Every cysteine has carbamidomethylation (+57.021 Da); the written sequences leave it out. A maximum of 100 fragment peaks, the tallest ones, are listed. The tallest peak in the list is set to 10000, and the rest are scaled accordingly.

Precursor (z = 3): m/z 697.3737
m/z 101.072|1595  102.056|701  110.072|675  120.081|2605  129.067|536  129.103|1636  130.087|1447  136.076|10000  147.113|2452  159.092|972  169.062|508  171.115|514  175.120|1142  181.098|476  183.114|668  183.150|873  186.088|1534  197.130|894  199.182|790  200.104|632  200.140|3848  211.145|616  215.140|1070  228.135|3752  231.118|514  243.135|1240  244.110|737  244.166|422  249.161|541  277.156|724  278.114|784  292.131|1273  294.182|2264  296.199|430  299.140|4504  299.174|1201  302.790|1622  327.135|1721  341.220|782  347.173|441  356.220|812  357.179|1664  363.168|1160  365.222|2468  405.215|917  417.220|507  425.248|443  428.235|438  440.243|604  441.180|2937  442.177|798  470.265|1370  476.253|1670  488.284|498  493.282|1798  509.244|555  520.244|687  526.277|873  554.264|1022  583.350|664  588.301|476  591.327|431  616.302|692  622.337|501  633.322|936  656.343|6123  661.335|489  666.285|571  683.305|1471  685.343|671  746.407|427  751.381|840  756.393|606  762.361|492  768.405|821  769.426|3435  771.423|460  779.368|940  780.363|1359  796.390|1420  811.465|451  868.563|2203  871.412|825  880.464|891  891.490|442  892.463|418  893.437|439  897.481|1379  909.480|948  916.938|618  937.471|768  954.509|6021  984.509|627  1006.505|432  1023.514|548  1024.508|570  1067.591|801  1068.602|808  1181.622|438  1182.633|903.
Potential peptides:
1. YYNIELLNLGQIYQAFK (confidence 99%)
Modifications: none
Elemental formula: C100H148N22O27
Matched intensity: 72%
Bond coverage: 15 of 16
Protein match: GPI inositol-deacylase (Pgap1, Q765A7)
Location: 490-506
Measured neutral mass: 2089.099 Da
Order not fixed by the main ion series: none
Peak identities: [(101.072, "imm(Q)"), (102.056, "imm(E)"), (120.081, "imm(F)"), (129.103, "y1-18"), (130.087, "y1-17"), (136.076, "imm(Y)"), (147.113, "y1"), (171.115, "int LG"), (183.114, "y3^2"), (186.088, "int GQ"), (200.104, "int QA"), (200.140, "int NI-28"), (215.140, "int IE-28"), (228.135, "int NI"), (243.135, "int IE"), (277.156, "y2-17"), (278.114, "int YN"), (292.131, "int YQ"), (294.182, "y2"), (299.140, "a2"), (299.174, "int LGQ"), (327.135, "b2"), (341.220, "int LLN"), (347.173, "int QAF"), (356.220, "int IEL"), (357.179, "int NIE"), (363.168, "int YQA"), (365.222, "y3"), (405.215, "int QIY"), (441.180, "b3"), (470.265, "int NIEL"), (476.253, "y4-17"), (493.282, "y4"), (520.244, "int YNIE"), (554.264, "b4"), (591.327, "y10^2"), (656.343, "y5"), (666.285, "b5-17"), (683.305, "b5"), (769.426, "y6"), (779.368, "b6-17"), (796.390, "b6"), (880.464, "y7-17"), (897.481, "y7"), (909.480, "b7"), (954.509, "y8"), (1023.514, "b8"), (1067.591, "y9"), (1068.602, "y9+i")]

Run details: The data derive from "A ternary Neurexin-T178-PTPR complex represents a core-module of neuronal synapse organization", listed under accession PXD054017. Organisms in this study: Mus musculus and Rattus norvegicus. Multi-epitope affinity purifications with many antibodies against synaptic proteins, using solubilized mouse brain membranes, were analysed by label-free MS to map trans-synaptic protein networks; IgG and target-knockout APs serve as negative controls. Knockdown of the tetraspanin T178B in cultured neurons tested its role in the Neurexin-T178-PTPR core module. Brain or neuron membrane fractions solubilized in CL-91, affinity-purified, run briefly on SDS-PAGE, lanes cut in two sections, in-gel trypsin digest; nanoLC C18, acetic acid/acetonitrile gradient, Orbitrap Elite (CID top10) or Q Exactive HF-X (HCD top25), positive mode. Protease used: trypsin. Ions fragmented via HCD.